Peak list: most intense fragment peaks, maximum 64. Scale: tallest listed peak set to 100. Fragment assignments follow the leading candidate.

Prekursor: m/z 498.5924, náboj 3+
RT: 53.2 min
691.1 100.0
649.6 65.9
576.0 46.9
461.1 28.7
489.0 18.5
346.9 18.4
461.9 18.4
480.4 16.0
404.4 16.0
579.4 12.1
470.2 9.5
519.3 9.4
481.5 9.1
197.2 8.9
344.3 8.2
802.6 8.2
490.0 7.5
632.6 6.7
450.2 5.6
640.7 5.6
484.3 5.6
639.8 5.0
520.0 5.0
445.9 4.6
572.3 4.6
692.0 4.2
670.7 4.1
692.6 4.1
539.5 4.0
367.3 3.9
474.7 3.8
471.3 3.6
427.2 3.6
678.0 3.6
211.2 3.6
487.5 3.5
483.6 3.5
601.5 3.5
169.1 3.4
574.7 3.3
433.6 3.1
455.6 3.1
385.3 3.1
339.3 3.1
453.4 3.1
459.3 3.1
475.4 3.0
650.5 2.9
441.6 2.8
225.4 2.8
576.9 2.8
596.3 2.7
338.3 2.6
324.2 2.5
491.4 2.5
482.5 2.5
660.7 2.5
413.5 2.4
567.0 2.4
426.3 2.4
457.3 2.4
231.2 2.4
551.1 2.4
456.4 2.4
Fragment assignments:
197.2 b2+
344.3 b3+
346.9 y5++ or y8+++
404.4 y6++
457.3 b4+
519.3 y8++
572.3 b5+
576.0 y9++
579.4 y4+
649.6 y10++
678.0 y11++
802.6 b7+
Possible peptides:
- [Delta:H(2)C(2)]-LGFLDDDIERFK, probability 80%
Measured neutral mass: 1492.755 Da

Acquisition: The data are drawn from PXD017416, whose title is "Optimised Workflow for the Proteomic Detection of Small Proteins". Sample origin: Bacillus subtilis subsp. subtilis str. 168. Conditions of this sample: strain: 168 trp+; material: cells (intracellular proteins); extract: Lys-C digest; method: LTQ Orbitrap Elite, CID. Fragmentation method: CID. The fragment scans are low resolution (about ±0.5 m/z).